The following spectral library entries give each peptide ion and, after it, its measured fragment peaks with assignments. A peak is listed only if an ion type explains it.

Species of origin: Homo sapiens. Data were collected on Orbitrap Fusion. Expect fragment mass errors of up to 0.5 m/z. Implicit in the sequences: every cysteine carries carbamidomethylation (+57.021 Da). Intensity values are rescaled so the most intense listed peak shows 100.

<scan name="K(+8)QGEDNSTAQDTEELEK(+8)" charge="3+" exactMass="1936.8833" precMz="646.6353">
<mz_array>155.10 247.17 248.13 266.11 284.12 328.10 397.24 451.27 526.27 527.25 566.22 586.15 655.28 663.20 680.29 681.23 749.32 756.35 757.37 767.32 768.35 853.33 868.40 871.38 872.34 939.37 999.40 1000.43 1070.43 1071.41</mz_array>
<intensity_array>36.9 15.7 17.5 27.8 31.8 18.7 34.8 14.4 45.0 14.8 30.5 14.5 29.1 15.2 42.9 17.7 36.6 60.0 23.7 34.2 14.7 15.9 26.3 100.0 45.7 24.7 56.9 36.7 46.4 27.2</intensity_array>
<annotation>"y1" "b2-H2O" "b2-NH3" "y2-H2O" "y2" "y5++" "y3" "b4" "y4" "y4 13C" "b5" "y10++" "y5" "b6-NH3" "b6" "b6 13C" "b7-H2O" "y6" "y6 13C" "b7" "b7 13C" "y7-H2O" "b8" "y7" "y7 13C" "b9" "y8" "y8 13C" "y9" "y9 13C"</annotation>
</scan>
Confidence: 0.99

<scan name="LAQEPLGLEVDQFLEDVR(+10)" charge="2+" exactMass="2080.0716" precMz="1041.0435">
<mz_array>157.12 185.12 284.16 313.21 381.19 399.23 442.22 510.24 528.27 641.32 788.40 820.63 899.41 916.41 917.44 1031.41 1130.48 1131.52 1259.54 1260.52 1372.64 1373.62 1429.60 1430.58 1542.67 1543.64 1639.71 1640.67</mz_array>
<intensity_array>12.3 34.2 76.4 39.7 14.8 18.3 20.6 15.6 15.5 15.6 12.1 40.1 9.6 39.0 18.4 35.2 36.9 22.7 50.9 43.3 21.2 18.8 59.1 49.0 13.4 13.4 82.8 100.0</intensity_array>
<annotation>"a2" "y1 or b2" "y2" "b3" "y3-H2O" "y3" "b4" "y4-H2O" "y4" "y5" "y6" "y14++" "y7-NH3" "y7" "y7 13C" "y8" "y9" "y9 13C" "y10" "y10 13C" "y11" "y11 13C" "y12" "y12 13C" "y13" "y13 13C" "y14" "y14 13C"</annotation>
</scan>
Confidence: 0.99

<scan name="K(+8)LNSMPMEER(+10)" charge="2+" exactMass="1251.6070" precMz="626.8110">
<mz_array>167.08 185.08 232.15 250.19 314.12 364.29 582.26 617.96 653.24 671.31 672.26 679.32 784.14 802.31 803.30 889.33 890.28 986.32 1003.34 1004.35 1116.43 1117.41</mz_array>
<intensity_array>7.5 32.9 13.7 15.1 35.2 7.9 7.6 18.7 13.1 84.5 28.5 7.3 8.2 16.1 8.3 33.4 18.7 13.5 100.0 49.4 54.2 32.5</intensity_array>
<annotation>"y1-H2O" "y1" "b2-H2O" "b2" "y2" "b3" "b5" "prec-H2O++" "y5-H2O" "y5" "y5 13C" "b6" "y6-H2O" "y6" "y6 13C" "y7" "y7 13C" "y8-NH3" "y8" "y8 13C" "y9" "y9 13C"</annotation>
</scan>
Confidence: 0.99

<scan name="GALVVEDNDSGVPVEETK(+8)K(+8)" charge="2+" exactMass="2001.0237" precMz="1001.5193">
<mz_array>242.14 313.24 341.20 392.21 412.26 440.25 521.33 650.39 731.41 828.41 831.59 846.45 847.41 984.49 1089.60 1090.54 1204.59 1318.58 1319.60 1433.63 1545.63 1562.66 1563.63 1661.71 1662.67</mz_array>
<intensity_array>66.5 21.3 43.2 8.1 7.2 8.8 9.3 12.6 9.7 8.5 10.5 100.0 37.8 24.6 20.8 10.9 8.7 14.2 8.4 12.1 7.2 18.4 17.6 15.8 17.4</intensity_array>
<annotation>"b3" "a4" "b4" "y3" "a5" "b5" "y4" "y5" "y6-H2O" "y7-H2O" "y15++" "y7" "y7 13C" "y9-H2O" "y10" "y10 13C" "y11" "y12" "y12 13C" "y13" "y14-NH3" "y14" "y14 13C" "y15" "y15 13C"</annotation>
</scan>
Confidence: 0.99

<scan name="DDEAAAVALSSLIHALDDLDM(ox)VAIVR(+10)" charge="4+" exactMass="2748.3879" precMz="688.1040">
<mz_array>185.08 203.05 231.05 284.15 360.06 397.25 413.16 431.11 468.27 469.29 502.13 567.34 568.37 573.18 574.22 672.30 714.39 747.53 829.39 830.36 947.65 1004.19 1039.75 1356.62</mz_array>
<intensity_array>66.4 22.2 46.8 23.5 40.8 36.7 16.8 29.5 100.0 24.2 20.1 53.3 18.9 28.6 13.7 14.1 16.8 28.9 20.1 13.5 29.8 18.1 30.9 14.1</intensity_array>
<annotation>"y1" "a2" "b2" "y2" "b3" "y3" "b4-H2O" "b4" "y4" "y4 13C" "b5" "y5" "y5 13C" "b6" "b6 13C" "b7" "y6" "y13++" "y7" "y7 13C" "y17++" "y18++" "y19++" "y12"</annotation>
</scan>
Confidence: 0.99

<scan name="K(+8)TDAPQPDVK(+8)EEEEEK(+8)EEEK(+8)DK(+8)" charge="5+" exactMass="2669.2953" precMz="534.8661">
<mz_array>213.00 270.10 406.22 424.16 425.08 521.15 529.89 538.22 594.33 604.35 664.33 674.66 714.44 793.34 855.89 905.56 963.09</mz_array>
<intensity_array>51.3 24.7 35.1 100.0 18.2 50.6 27.1 68.3 17.8 33.7 30.6 99.8 23.7 26.5 51.1 27.6 21.6</intensity_array>
<annotation>"b4++" "y2" "y3" "b4" "b4 13C" "b5" "y8++" "b14+++" "y9++" "b11-H2O++ or y14+++" "y5" "y16+++" "y11-H2O++" "y6" "y13++" "y14++" "y15++"</annotation>
</scan>
Confidence: 0.99